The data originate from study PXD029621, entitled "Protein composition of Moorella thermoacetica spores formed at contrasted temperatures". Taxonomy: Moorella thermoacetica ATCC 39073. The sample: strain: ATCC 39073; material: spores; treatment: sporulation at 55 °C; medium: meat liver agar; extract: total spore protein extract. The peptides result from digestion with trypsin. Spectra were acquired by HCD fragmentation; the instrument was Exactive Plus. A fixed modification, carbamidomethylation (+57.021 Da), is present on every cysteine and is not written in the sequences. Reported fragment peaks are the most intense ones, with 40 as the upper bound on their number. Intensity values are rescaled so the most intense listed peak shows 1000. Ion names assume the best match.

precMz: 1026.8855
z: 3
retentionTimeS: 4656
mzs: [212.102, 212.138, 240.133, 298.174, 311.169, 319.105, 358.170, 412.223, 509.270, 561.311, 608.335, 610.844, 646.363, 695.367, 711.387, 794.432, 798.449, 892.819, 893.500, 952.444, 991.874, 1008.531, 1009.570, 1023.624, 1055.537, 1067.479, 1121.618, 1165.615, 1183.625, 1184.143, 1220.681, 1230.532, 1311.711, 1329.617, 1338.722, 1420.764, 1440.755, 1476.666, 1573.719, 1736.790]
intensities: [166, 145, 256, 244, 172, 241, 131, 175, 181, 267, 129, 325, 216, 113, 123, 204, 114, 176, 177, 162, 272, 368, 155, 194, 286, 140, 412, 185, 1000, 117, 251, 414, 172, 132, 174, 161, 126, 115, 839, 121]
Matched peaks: {"b3": 298.174, "b5": 509.270, "b6": 608.335, "b7": 695.367, "b8": 794.432, "b9": 893.500, "b10": 1008.531, "b11": 1121.618, "b12": 1220.681, "b14": 1420.764, "y23-H2O 2+": 1183.625, "int. PNV": 311.169}
Top hit: PVTPNVSVVDLVAELEKPATVEGINAAM[Oxidation]KA - tentative, 60%; alternatively VPTPNVSVVDLVAELEKPATVEGINAAM[Oxidation]KA - doubtful, 15%
Observed mass: 3077.635 Da